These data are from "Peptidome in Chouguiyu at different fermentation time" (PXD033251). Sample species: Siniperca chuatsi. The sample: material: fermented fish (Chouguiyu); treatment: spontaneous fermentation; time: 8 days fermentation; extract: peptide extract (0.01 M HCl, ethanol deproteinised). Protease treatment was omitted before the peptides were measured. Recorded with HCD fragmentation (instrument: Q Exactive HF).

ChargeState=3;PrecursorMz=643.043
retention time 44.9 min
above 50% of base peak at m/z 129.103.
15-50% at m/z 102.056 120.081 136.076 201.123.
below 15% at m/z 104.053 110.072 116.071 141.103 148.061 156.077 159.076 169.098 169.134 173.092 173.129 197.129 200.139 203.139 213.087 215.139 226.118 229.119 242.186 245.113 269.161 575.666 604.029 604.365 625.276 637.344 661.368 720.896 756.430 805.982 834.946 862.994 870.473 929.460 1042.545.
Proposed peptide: KADKEIEDLKIKVVDLA
Confidence: 90%
Modifications: none
Intensity explained: 12%
Measured neutral mass: 1926.107 Da
Order not shown by the fragments: K1-A2, D3-D8, K10-D15, L16-A17
Fragment assignments: 102.056: E immonium; 200.139: b2+; 203.139: y2+; 862.994: b15++; 929.460: b8+; 1042.545: b9+